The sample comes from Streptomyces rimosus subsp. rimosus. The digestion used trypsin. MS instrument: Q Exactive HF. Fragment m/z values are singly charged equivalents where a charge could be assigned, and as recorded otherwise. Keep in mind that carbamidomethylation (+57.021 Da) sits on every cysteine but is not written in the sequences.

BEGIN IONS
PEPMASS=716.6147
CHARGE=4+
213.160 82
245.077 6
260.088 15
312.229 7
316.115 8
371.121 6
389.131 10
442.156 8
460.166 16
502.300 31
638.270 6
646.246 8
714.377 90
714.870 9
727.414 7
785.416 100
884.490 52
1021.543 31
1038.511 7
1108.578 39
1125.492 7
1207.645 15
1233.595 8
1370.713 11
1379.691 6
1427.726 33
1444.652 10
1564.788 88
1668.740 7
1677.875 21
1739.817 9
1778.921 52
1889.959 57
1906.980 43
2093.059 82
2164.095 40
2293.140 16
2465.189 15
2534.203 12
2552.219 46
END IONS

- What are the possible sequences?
  VIVSGDEAWQTIHGYVSHVAPDLVDR - 99%

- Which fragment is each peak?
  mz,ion
785.42,y7
714.38,y6
1564.79,y14
213.16,b2
2093.06,y18
1889.96,y17-NH3
1778.92,y16
884.49,y8
2552.22,y23
1906.98,y17
2164.10,y19
1108.58,y10
1427.73,y13
502.30,y4
1021.54,y9
1677.88,y15
2293.14,y20
260.09,int SGD
1207.65,y11
2465.19,y22
2534.20,y23-H2O
1370.71,y12
389.13,int SGDE
316.12,int DEA
312.23,b3
1038.51,y18-NH3^2
245.08,int DE

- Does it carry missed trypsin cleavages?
  No site was missed.

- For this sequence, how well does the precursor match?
  The error is -0.1 ppm, given a calculated m/z of 716.6148.